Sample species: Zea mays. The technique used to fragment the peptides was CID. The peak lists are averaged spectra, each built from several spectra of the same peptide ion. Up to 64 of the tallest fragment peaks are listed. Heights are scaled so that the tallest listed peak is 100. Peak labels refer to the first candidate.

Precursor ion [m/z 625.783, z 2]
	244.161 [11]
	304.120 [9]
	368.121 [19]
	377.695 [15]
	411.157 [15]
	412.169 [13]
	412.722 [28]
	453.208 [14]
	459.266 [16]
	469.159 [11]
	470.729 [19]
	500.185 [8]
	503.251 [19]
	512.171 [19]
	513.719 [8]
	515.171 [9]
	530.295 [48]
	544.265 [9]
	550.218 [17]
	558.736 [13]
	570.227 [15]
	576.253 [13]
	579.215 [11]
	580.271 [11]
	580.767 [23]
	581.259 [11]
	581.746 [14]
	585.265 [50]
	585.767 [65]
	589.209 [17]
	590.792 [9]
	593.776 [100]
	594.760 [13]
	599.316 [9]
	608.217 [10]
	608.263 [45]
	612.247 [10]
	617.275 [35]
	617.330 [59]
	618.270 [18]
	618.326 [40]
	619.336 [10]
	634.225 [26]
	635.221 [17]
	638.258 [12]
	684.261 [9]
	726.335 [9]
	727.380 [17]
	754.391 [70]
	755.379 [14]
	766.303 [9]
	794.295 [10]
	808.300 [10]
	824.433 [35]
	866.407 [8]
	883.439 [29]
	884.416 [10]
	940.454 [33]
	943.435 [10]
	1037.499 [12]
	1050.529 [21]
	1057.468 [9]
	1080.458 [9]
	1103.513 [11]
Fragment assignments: 459.266 [y4], 530.295 [y5 +A], 617.330 [y6 +S], 754.391 [y7 +H], 377.695 [y7++], 883.439 [y8 +E], 940.454 [y9 +G], 470.729 [y9++], 1103.513 [y10 +Y], 368.121 [b3 +M(ox)YG], 634.225 [b5 +EH], 599.316 [y6-H2O], 866.407 [y8-NH3], 570.227 [b5-CH4SO], 593.776 [precursor-CH4SO++], 617.275 [precursor-NH3++], 411.157 [int(GEHS)], 618.326 [y6 iso1], 619.336 [y6 iso2], 635.221 [b5 iso1]
Top candidate: M(ox)YGEHSANLGR
Estimated confidence: near certain, 99%
Mods: oxidation on M1 | Calculated mass: 1249.5510 Da | Matched intensity: 46% | Stretches of unproven order: N8-R11